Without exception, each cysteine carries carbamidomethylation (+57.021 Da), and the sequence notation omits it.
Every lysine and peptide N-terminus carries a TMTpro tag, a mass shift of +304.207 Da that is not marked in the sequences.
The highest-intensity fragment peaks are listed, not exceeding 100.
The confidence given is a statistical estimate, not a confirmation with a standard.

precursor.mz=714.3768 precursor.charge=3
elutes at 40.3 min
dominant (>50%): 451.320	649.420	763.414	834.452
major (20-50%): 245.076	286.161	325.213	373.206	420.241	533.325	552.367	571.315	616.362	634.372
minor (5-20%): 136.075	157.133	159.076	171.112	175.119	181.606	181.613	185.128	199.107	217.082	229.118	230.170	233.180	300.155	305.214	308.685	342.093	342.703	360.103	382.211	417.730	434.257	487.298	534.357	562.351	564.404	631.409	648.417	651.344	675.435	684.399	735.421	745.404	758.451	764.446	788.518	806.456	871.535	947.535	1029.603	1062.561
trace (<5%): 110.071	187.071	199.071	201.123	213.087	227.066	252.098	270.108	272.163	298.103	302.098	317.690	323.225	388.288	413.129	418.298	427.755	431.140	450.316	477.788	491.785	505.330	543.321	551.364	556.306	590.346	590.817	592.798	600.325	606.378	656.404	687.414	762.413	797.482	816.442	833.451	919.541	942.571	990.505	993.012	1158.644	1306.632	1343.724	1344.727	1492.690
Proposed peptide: DLTEALDEDADPTK [very strong]
Chemical formula: C79[13C]14H151N17[15N]4O35 | Calculated mass: 2140.1033 Da | Precursor error: +2.5 ppm | Explained intensity: 64% | Backbone bonds with an ion: 12 of 13 | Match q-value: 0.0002 | Protein match: Bromodomain adjacent to zinc finger domain protein 1A (BAZ1A, Q9NRL2) | Measured neutral mass: 2140.109 Da | Order taken from the database: E8-D9
Labelled peaks: 157.133 -> internal-AL-CO, 159.076 -> internal-DA-CO, 171.112 -> internal-PT-CO, 185.128 -> internal-AL, 187.071 -> internal-DA, 199.107 -> internal-PT, 201.123 -> internal-LD-CO, 213.087 -> internal-DP, 217.082 -> internal-DE-CO, 227.066 -> internal-DE-H2O, 229.118 -> internal-LD, 245.076 -> internal-DE, 300.155 -> internal-ALD, 302.098 -> internal-DAD, 305.214 -> cleaved tag, 325.213 -> y(3)²⁺, 342.093 -> internal-DED-H2O, 360.103 -> internal-DED, 420.241 -> b(1), 431.140 -> internal-DEDA, 451.320 -> y(1), 505.330 -> a(2), 533.325 -> b(2), 534.357 -> y(2)-H2O, 552.367 -> y(2), 606.378 -> a(3), 616.362 -> b(3)-H2O, 631.409 -> y(3)-H2O, 634.372 -> b(3), 649.420 -> y(3), 735.421 -> a(4), 745.404 -> b(4)-H2O, 763.414 -> b(4), 764.446 -> y(4), 806.456 -> a(5), 816.442 -> b(5)-H2O, 834.452 -> b(5), 919.541 -> a(6), 947.535 -> b(6), 1062.561 -> b(7), 1306.632 -> b(9), 1492.690 -> b(11)

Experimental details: Derived from Homo sapiens. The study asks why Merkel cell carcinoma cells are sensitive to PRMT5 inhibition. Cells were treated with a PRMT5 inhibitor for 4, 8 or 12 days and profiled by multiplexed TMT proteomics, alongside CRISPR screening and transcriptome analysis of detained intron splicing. The sample: material: Merkel cell carcinoma cells. Protease: trypsin. Measured on Orbitrap Eclipse (HCD).